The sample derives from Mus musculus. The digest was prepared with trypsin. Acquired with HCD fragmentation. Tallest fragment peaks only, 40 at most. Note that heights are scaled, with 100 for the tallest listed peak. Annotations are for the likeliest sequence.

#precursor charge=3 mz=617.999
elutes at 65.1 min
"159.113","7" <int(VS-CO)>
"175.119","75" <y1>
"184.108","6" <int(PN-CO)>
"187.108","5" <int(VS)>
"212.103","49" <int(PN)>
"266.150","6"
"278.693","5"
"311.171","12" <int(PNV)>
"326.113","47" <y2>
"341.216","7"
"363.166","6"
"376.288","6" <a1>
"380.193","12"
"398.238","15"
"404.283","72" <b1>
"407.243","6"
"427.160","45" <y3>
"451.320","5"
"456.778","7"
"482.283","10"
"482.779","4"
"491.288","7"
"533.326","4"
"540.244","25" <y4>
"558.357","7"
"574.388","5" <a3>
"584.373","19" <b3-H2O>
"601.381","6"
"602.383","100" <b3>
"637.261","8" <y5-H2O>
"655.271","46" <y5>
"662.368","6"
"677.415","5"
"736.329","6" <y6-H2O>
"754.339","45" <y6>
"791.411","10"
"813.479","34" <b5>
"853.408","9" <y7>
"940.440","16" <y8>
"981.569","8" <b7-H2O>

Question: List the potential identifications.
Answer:
* [TMTpro]-VPTPNVSVVDLTC[Trioxidation]R (90%)

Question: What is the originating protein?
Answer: Glyceraldehyde-3-phosphate dehydrogenase, testis-specific (Gapdhs, Q64467), residues 339 to 352; it is shared, with other genes numbering 3.

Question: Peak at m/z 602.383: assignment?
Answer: At m/z 602.383: b3, corresponding to the first 3 residues (VPT), charge 1+.

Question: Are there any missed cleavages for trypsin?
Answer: Missed cleavages: none.

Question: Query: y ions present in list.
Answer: y1, y2, y3, y4, y5, y6, y7 and y8.